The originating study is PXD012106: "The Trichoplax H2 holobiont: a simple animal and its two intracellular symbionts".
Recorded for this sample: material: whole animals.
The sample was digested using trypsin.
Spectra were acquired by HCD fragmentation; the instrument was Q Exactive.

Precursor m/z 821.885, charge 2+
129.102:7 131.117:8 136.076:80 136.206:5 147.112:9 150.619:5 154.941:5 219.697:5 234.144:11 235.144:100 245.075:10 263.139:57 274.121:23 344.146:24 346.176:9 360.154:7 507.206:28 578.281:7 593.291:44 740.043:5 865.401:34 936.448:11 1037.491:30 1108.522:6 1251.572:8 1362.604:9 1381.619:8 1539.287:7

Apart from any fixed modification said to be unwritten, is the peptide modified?
No modifications to list.

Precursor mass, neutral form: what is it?
It is 1641.755 Da, since (m/z − 1.00728) × 2 gives that value.

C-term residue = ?
K, that is, lysine.

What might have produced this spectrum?
YVEDVTAGNTPFDSK [near certain]

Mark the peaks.
y1-H2O (129.102) | immonium Y (136.076) | y1 (147.112) | y2 (234.144) | a2 (235.144) | int ED (245.075) | b2 (263.139) | int VED (344.146) | int TPF (346.176) | int PFD (360.154) | b4 (507.206) | y5 (593.291) | y8 (865.401) | y10 (1037.491) | y12 (1251.572) | y13-H2O (1362.604)

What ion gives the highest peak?
m/z 235.144 is labelled a2, which refers to the first 2 residues (YV), charge 1+, minus CO.